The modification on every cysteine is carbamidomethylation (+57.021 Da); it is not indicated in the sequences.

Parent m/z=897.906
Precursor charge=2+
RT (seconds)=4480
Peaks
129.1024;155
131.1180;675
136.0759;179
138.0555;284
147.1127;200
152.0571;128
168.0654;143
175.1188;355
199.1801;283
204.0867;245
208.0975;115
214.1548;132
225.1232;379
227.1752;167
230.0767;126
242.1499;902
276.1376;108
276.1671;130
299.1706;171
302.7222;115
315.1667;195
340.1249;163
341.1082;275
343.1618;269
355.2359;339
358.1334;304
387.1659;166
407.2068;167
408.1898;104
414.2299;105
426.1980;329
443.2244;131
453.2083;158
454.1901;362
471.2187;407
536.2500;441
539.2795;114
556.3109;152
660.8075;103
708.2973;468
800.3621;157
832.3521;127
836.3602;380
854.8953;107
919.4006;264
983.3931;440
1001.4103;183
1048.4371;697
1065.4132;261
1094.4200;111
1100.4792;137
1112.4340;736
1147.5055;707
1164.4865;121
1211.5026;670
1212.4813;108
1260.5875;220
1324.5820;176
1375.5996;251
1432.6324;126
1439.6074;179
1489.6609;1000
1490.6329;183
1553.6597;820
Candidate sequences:
  IQGGDIVEM[+15.9949]QGDEMTR: 99%
Modified residues: oxidation on M9
Cleavages seen: 13 of 15
From protein: Isocitrate dehydrogenase [NADP] (idh-1, H9G2T4)
Position in protein: 29-44
Order not fixed by the main ion series: I1-Q2, G11-D12
What each peak is:
* 1489.6609 = y14-64
* 242.1499 = b2
* 1553.6597 = y14
* 1112.4340 = y9
* 1147.5055 = y10-64
* 1048.4371 = y9-64
* 1211.5026 = y10
* 708.2973 = y6
* 536.2500 = y4
* 983.3931 = y8
* 471.2187 = b5
* 836.3602 = y7
* 225.1232 = b2-17
* 454.1901 = b5-17
* 175.1188 = y1
* 358.1334 = int QGGD
* 343.1618 = int GGDI
* 1260.5875 = y11-64
* 1439.6074 = y12
* 1324.5820 = y11
* 299.1706 = b3
* 407.2068 = y3
* 453.2083 = b5-18
* 214.1548 = a2
* 443.2244 = a5
* 276.1671 = y2
* 832.3521 = y15-18^2
* 230.0767 = int GGD
* 1432.6324 = y13-64
* 1094.4200 = y9-18

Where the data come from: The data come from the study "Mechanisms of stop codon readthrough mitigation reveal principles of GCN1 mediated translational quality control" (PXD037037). Species listed for the study: Caenorhabditis elegans and Homo sapiens. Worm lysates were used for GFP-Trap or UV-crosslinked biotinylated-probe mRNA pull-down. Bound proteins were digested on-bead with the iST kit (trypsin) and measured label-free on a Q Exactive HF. Digestion enzyme: trypsin. The fragmentation method was HCD, and the measurements were made on Q Exactive HF.